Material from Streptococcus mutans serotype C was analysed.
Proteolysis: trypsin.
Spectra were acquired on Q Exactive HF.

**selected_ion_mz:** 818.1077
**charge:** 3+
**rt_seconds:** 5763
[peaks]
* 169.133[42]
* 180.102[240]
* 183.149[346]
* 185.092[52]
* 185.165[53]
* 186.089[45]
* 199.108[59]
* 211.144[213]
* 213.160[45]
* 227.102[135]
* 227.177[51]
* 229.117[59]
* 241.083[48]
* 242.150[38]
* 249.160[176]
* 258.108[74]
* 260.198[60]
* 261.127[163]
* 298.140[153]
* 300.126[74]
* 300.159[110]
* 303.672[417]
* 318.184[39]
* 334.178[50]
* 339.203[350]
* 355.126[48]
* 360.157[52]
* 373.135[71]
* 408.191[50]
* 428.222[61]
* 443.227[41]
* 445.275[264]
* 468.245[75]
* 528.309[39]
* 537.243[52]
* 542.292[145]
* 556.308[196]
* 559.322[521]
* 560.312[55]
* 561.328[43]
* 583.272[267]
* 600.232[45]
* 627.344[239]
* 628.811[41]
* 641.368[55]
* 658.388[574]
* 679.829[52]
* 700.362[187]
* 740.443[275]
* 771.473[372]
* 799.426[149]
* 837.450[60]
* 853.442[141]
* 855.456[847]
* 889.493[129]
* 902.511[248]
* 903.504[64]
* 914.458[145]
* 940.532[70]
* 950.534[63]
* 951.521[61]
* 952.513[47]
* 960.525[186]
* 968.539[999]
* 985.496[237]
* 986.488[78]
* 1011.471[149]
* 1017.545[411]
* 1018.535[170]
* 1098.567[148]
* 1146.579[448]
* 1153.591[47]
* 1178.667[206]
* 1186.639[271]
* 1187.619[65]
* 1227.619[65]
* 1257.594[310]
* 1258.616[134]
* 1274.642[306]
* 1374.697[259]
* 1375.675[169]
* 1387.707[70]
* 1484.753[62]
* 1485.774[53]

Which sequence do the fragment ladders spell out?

For precursor m/z 818.1077 and charge 3+: neutral mass 2451.301 Da.

Beginning at water plus a proton (19.018), read the y ions from the C-terminus:
y2 260.198: +241.180 = tentatively K + L/I, order unknown
y4 445.275: +185.077 = tentatively A + N, or G + Q, order unknown
y5 559.322: +114.047 = N
y6 658.388: +99.066 = V
y7 771.473: +113.085 = L/I
y8 902.511: +131.038 = M
y9 1017.545: +115.034 = D
y10 1146.579: +129.034 = E
y11 1274.642: +128.063 = Q
y12 1387.707: +113.065 = L/I
y13 1484.753: +97.046 = P
What is left from the last y ion to MH+: 967.56 = a gap, left open

b series (read from the N-terminus; start 1.007, a proton):
b 443.227: +442.220 = a gap, left open
b 556.308: +113.081 = L/I
b 627.344: +71.036 = A
b 740.443: +113.099 = L/I
b 855.456: +115.013 = D
b 968.539: +113.083 = L/I
b 1178.667: +210.128 = tentatively L/I + P, order unknown

Reading, N- to C-terminus: [442.220]LALDLPLQEDMLVN[185.077][241.180] (unresolved stretches are given as masses). L stands for leucine or isoleucine, which have the same mass.

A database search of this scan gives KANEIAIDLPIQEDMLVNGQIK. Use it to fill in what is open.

KANE accounts for the 442.220 gap (calc. 442.218).
GQ accounts for the 185.077 gap (calc. 185.080).
IK accounts for the 241.180 gap (calc. 241.179).
The peptide's calculated mass is 2451.304 Da.

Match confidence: very strong
Peak labels:
183.15 int LP-CO
185.17 int LV-CO
186.09 int AN
211.14 int LP
213.16 int LV
229.12 int ID
242.15 int IQ
258.11 int QE
260.20 y2
339.20 int PIQ
355.13 int QED-H2O
360.16 int DML
373.14 int QED
443.23 b4
445.28 y4
468.25 int PIQE
528.31 a5
542.29 y5-NH3
556.31 b5
559.32 y5
583.27 int PIQED
627.34 b6
628.81 y11-H2O^2
641.37 y6-NH3
658.39 y6
740.44 b7
771.47 y7
799.43 y14^2
837.45 b8-H2O
855.46 b8
902.51 y8
950.53 b9-H2O
951.52 b9-NH3
968.54 b9
1017.55 y9
1146.58 y10
1153.59 b21^2
1178.67 b11
1257.59 y11-NH3
1274.64 y11
1387.71 y12
1484.75 y13